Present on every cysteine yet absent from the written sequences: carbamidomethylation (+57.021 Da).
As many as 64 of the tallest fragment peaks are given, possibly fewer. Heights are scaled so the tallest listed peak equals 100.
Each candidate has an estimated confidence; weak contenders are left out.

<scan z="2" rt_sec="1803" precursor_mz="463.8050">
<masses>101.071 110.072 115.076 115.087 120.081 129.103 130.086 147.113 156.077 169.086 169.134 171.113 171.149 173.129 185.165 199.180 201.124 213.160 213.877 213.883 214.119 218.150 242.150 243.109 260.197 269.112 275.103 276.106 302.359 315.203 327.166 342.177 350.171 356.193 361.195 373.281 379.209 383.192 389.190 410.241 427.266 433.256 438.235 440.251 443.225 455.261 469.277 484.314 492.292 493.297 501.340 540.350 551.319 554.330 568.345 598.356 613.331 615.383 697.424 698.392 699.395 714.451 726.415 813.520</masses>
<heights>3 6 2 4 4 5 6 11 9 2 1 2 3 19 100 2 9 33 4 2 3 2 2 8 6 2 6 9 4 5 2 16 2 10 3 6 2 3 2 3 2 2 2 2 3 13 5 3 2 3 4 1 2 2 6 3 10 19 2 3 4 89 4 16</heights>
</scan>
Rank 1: LVVNQLLK (0.99)
Elemental formula: C43H79N11O11 | Calculated mass: 925.5961 Da | Cleavages seen: 7 of 7 | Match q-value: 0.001 | Measured neutral mass: 925.595 Da | Order not fixed by the main ion series: none
Fragment assignments: a2 = 185.17; y6 = 714.45; b2 = 213.16; y5 = 615.38; internal VNQ = 342.18; y7 = 813.52; internal VNQL = 455.26; y1 = 147.11; internal NQL = 356.19; internal NQ = 243.11; y3 = 373.28; y2 = 260.20; y1-NH3 = 130.09; internal NQLL = 469.28; y1-H2O = 129.10; y4 = 501.34; imm. Q = 101.07; internal VN = 214.12; y5-NH3 = 598.36; y4-NH3 = 484.31; y6-NH3 = 697.42; b5 = 554.33
Another precursor seems to contribute: LGAHIPVPGLDPAK (3+), giving b2 = 171.11; y2 = 218.15; b3 = 242.15; y3 = 315.20; b4 = 379.21; b5 = 492.29

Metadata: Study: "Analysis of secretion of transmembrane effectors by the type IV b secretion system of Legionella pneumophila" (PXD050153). The biological source of the sample is Legionella pneumophila. The sample was digested using trypsin. MS2 spectra: HCD, acquired on Q Exactive.